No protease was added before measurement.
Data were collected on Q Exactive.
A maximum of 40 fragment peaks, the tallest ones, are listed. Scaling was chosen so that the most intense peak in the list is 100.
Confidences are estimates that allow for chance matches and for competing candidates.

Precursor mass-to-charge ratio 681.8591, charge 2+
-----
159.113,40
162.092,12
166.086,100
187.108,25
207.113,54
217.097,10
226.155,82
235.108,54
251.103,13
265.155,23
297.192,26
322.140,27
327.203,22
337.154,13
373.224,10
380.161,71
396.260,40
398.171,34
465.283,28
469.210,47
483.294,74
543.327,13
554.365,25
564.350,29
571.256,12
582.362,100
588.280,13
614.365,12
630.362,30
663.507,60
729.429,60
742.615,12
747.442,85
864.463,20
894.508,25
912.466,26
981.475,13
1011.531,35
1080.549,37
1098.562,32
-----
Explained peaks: y1+ at 166.086 | y2+ at 265.155 | y7+ at 747.442 | y8+ at 894.508 | b2+ at 235.108 | b3+ at 398.171 | b4+ at 469.210 | b8+ at 912.466 | b9+ at 1011.531 | b10+ at 1098.562 | y7-H2O+ at 729.429 | b2-H2O+ at 217.097 | b3-H2O+ at 380.161 | b10-H2O+ at 1080.549 | a2+ at 207.113 | int(VS-CO) at 159.113 | int(VS) at 187.108 | int(PK) at 226.155 | int(SY) at 251.103 | int(PKA) at 297.192 | int(SYA) at 322.140 | int(FPK) at 373.224 | int(PKAV) at 396.260 | int(PKAVS) at 483.294 | int(PKAVSV) at 582.362
Potential peptides:
  FSYAFPKAVSVF (firm)
Modifications: none
Theoretical neutral mass: 1361.7020 Da
Share of listed intensity explained: 78%
Backbone bonds with an ion: 8 of 11
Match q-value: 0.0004
Precursor neutral mass: 1361.704 Da
Order taken from the database: F1-S2, P6-A8